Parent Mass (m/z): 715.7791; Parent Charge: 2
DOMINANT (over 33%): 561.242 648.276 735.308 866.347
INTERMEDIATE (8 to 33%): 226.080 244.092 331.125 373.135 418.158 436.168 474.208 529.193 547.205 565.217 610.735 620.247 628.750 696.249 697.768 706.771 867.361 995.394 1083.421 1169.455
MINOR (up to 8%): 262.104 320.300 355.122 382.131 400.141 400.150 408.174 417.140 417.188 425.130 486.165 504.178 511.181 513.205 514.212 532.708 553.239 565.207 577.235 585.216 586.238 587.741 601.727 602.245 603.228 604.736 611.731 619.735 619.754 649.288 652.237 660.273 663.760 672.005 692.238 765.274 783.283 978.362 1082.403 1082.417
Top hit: SSSSSEMSSSGGHFG
Posterior probability: 99%
Modifications: none
Precursor mass error: +1.4 ppm
Matched intensity: 64%
Peak labels:
417.188,y4
474.208,y5
561.242,y6
648.276,y7
735.308,y8
866.347,y9
995.394,y10
1082.417,y11
1169.455,y12
628.750,y13++
262.104,b3
436.168,b5
565.207,b6
696.249,b7
783.283,b8
604.736,b13++
532.708,y11-H2O++
619.735,y13-H2O++
244.092,b3-H2O
331.125,b4-H2O
418.158,b5-H2O
547.205,b6-H2O
765.274,b8-H2O
408.174,a5
706.771,parent-H2O++
1083.421,y11 isotope

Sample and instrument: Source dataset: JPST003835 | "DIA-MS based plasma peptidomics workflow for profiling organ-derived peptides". Sample origin: Mus musculus. Sample details: material: muscle; extract: endogenous peptide extract. Digestion enzyme: none used. These spectra were measured on timsTOF HT.